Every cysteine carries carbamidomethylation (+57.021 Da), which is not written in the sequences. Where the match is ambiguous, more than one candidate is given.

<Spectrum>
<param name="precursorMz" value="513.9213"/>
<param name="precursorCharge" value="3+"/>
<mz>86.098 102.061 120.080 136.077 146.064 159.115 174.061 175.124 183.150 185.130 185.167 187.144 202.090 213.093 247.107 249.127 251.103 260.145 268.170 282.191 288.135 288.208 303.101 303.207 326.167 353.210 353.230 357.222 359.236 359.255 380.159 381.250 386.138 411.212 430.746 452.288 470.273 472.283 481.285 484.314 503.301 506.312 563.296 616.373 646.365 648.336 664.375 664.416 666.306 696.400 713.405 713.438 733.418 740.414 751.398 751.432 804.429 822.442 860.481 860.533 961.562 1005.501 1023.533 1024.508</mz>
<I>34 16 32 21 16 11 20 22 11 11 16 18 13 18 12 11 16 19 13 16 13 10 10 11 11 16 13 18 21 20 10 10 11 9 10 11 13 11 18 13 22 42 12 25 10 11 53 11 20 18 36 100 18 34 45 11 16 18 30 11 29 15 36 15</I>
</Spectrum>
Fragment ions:
- 86.098: Imm-L/I
- 120.080: Imm-F
- 146.064: a1
- 174.061: b1
- 288.208: y2
- 303.101: b2
- 359.236: y3
- 386.138: b3-H2O
- 506.312: y4
- 646.365: y6-H2O
- 664.375: y6
- 751.398: y7
- 804.429: y8-H2O
- 822.442: y8
- 1005.501: y10-H2O
- 1023.533: y10
Call: [+42.0106]-METLSNASGTFAIR
Confidence: high, 99%
Calculated monoisotopic mass: 1538.7399 Da | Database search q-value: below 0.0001 | Protein's organism: Homo sapiens | Residues whose order the peaks leave open: T3-L4, S5-N6, G9-T10, I13-R14

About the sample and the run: In terms of species, the sample is from Homo sapiens. Sample conditions: material: induced pluripotent stem cells; strain: 32R1-P32. The protein sample was treated with trypsin for digestion. Measurements were performed with TripleTOF 5600 as the instrument.